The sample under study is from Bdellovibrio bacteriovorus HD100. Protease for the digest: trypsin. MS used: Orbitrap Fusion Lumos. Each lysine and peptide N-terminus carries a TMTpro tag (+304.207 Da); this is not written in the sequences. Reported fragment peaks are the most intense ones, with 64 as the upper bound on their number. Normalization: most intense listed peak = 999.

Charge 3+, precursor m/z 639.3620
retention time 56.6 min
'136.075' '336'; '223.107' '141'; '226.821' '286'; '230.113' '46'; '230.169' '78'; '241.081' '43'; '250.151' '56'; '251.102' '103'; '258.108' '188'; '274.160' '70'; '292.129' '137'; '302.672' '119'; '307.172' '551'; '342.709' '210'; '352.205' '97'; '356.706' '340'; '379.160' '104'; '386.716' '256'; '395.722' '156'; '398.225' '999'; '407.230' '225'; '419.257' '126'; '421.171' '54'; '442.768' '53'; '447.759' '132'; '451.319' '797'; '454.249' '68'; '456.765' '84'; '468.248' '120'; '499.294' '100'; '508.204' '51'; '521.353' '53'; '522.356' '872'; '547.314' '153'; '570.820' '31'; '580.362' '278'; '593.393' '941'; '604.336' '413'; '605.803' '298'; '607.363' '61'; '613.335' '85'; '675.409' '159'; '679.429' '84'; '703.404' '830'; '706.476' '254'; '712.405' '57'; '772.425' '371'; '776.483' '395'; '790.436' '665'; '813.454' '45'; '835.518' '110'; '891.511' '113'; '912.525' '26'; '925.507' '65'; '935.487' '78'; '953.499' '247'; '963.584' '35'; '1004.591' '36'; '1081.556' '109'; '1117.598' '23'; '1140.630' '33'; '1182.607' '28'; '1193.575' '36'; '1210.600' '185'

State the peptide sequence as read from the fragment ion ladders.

Precursor neutral mass is 1915.064 Da (m/z 639.3620, charge state 3+).

The y series goes from the C-terminus, and its starting value is water plus a proton (19.018):
y1 451.319: +432.301 = K(+304.21)
y2 522.356: +71.037 = A
y3 593.393: +71.037 = A
y4 706.476: +113.083 = L/I
y5 835.518: +129.042 = E
y6 963.584: +128.066 = Q
Whole peptide (MH+) minus the last y ion: 952.49 = unidentified residues

For the b series, read from the N-terminus and start from a proton (1.007):
b1 419.257: +418.250 = N with the terminal +304.21
b2 547.314: +128.057 = Q
b3 604.336: +57.022 = G
b4 703.404: +99.068 = V
b5 790.436: +87.032 = S
b6 953.499: +163.063 = Y
b7 1081.556: +128.057 = Q
b8 1210.600: +129.044 = E

Result: NQGVSYQEIAAK, 1915.066 Da (calculated). The ladders do not distinguish L from I.

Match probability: 99%
Explained peaks:
immonium Y	136.08
int(SY-CO)	223.11
int(QE-CO)	230.11
int(SY)	251.10
int(QE)	258.11
int(YQ)	292.13
int(SYQ)	379.16
b(1)	419.26
int(YQE)	421.17
y(1)	451.32
int(SYQE)	508.20
y(2)	522.36
b(2)	547.31
y(3)	593.39
b(3)	604.34
a(4)	675.41
b(4)	703.40
y(4)	706.48
b(5)-H2O	772.43
b(5)	790.44
y(5)	835.52
a(6)	925.51
b(6)-H2O	935.49
b(6)	953.50
y(6)	963.58
b(7)	1081.56
a(8)	1182.61
b(8)-NH3	1193.58
b(8)	1210.60
Probably co-isolated: GHNVTVIDPVEK, 3+, precursor 639.37. Ions: b(2) 499.29, y(2) 580.36, b(3) 613.34, y(3) 679.43, b(4) 712.41, y(4) 776.48, b(5) 813.45, y(5) 891.51, b(6) 912.53, y(6) 1004.59, b(8) 1140.63